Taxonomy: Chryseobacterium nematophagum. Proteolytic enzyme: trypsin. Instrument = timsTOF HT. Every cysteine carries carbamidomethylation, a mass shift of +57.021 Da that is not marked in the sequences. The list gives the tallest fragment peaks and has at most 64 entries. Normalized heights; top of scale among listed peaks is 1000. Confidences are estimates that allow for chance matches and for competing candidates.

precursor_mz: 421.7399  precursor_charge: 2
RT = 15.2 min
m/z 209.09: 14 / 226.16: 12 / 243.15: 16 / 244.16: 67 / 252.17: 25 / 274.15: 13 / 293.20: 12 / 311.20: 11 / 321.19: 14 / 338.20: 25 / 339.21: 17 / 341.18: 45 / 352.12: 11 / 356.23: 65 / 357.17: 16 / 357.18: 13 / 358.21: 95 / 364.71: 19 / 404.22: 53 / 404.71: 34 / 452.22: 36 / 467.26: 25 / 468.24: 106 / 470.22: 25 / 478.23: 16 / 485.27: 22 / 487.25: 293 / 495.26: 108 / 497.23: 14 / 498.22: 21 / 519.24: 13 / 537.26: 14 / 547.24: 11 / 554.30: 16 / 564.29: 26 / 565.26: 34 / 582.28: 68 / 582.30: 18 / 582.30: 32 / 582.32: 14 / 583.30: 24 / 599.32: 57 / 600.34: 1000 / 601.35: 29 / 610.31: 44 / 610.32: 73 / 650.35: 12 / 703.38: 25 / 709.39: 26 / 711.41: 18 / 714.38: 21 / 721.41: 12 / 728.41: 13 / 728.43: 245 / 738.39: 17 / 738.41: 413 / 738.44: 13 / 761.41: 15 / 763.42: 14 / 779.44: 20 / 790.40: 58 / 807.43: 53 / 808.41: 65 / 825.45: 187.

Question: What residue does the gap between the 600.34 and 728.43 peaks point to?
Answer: It works out to 128.09, which fits lysine (K) (residue mass 128.09).

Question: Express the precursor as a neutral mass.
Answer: Neutral mass: 841.465 Da; formula: (m/z − 1.00728) × 2.

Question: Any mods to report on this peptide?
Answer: No, none.

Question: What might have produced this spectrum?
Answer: NKIENPK
Match confidence: very high, 99%

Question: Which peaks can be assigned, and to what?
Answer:
226.16 → y2-18
243.15 → b2
244.16 → y2
341.18 → y3-17
356.23 → b3
358.21 → y3
364.71 → y6(2+)
467.26 → b4-18
468.24 → b4-17
470.22 → y4-17
485.27 → b4
487.25 → y4
582.28 → b5-17
582.32 → y5-18
583.30 → y5-17
599.32 → b5
600.34 → y5
711.41 → y6-17
728.43 → y6

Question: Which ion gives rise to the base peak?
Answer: The annotation at m/z 600.34 is y5, which stands for the last 5 residues (IENPK), charge 1+.